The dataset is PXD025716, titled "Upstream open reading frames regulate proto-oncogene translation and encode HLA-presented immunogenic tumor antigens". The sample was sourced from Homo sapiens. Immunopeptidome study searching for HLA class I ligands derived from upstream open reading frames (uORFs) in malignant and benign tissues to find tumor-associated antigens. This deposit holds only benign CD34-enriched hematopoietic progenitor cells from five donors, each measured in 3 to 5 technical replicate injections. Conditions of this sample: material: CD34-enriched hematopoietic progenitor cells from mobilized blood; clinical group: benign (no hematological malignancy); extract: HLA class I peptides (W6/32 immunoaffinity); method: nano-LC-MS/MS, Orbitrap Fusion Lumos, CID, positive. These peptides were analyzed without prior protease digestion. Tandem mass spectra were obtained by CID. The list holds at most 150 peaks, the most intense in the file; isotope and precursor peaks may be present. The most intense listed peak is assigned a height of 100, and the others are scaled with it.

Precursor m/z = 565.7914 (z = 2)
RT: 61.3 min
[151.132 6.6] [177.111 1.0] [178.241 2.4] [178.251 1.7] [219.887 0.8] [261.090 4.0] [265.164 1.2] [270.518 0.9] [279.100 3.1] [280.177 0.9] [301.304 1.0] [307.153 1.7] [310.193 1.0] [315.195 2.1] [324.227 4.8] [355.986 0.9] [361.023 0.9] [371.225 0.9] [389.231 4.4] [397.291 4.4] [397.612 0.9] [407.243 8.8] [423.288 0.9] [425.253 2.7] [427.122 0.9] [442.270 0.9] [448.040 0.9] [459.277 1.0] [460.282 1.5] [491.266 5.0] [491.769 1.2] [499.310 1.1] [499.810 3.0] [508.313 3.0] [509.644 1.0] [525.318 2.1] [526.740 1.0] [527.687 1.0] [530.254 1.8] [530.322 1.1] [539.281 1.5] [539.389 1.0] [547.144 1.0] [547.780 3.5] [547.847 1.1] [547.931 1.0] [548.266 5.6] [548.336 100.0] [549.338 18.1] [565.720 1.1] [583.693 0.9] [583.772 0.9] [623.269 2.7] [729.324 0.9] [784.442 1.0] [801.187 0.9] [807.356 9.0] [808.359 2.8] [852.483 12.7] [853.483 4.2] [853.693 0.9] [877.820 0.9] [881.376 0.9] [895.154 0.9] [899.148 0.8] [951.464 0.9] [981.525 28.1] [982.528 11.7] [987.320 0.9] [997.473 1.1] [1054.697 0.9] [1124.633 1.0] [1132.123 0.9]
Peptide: IPIPSTGSVEM
Confidence in the match: fairly confident
Modified residues: none | Mass error: -0.6 ppm | Intensity explained: 28% | Bond coverage: 4 of 10 | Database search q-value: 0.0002 | Source protein: Kunitz-type protease inhibitor 1 (SPINT1, O43278) | Position in protein: 456-466 | Order taken from the database: I1-I3, P4-S5, T6-V9
Marked peaks: 279.100 = y2; 623.269 = y6; 807.356 = y8; 324.227 = b3; 508.313 = b5; 852.483 = b9; 981.525 = b10; 261.090 = y2-H2O; 808.359 = y8 iso1; 853.483 = b9 iso1; 982.528 = b10 iso1